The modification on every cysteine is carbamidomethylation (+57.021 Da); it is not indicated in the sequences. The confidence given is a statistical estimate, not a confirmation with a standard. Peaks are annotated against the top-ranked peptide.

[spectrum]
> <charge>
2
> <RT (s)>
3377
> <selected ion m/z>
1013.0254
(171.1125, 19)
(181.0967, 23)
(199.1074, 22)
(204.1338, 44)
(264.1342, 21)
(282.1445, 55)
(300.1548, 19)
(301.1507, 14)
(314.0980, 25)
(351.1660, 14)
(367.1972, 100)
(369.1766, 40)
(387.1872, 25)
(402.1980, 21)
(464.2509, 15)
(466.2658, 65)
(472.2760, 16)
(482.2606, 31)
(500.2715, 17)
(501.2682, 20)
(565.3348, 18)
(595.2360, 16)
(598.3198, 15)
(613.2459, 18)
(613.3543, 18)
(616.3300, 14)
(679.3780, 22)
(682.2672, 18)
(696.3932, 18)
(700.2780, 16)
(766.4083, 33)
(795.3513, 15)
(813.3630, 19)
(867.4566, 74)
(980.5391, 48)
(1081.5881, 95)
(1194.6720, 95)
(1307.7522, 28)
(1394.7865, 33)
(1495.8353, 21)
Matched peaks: y2 = 204.1338 | y3 = 367.1972 | y4 = 466.2658 | y5 = 565.3348 | y6 = 679.3780 | y7 = 766.4083 | y8 = 867.4566 | y9 = 980.5391 | y10 = 1081.5881 | y11 = 1194.6720 | y12 = 1307.7522 | y13 = 1394.7865 | y14 = 1495.8353 | y9-NH3++ = 482.2606 | b3-H2O = 314.0980 | b6-H2O = 613.2459 | b7-H2O = 700.2780 | b8-H2O = 813.3630 | int. PT-CO = 171.1125 | int. PT-H2O = 181.0967 | int. PT = 199.1074 | int. PTT-H2O = 282.1445 | int. PTT = 300.1548 | int. SNV = 301.1507 | int. PTTS = 387.1872 | int. TSNV = 402.1980 | int. PTTSI = 500.2715 | int. PTTSIL = 613.3543
Call: N[Deamidated]SEPTTSILTITSNVVYGK
Reliability: very strong
Chemical formula: C88H145N21O33; Mass error: +2.4 ppm; Intensity explained: 82%; Cleavages seen: 13 of 18; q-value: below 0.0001; Observed mass: 2024.036 Da; Order taken from the database: N1-T5, G18-K19

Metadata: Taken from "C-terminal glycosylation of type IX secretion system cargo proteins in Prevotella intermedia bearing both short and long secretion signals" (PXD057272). The sample comes from Prevotella intermedia ATCC 25611 = DSM 20706. Sample details: strain: ATCC 25611; medium: brain-heart infusion and tryptic soy broth with hemin, vitamin K and cysteine; time: 24 h growth. The protease used was trypsin. MS/MS acquired on Orbitrap Fusion Lumos.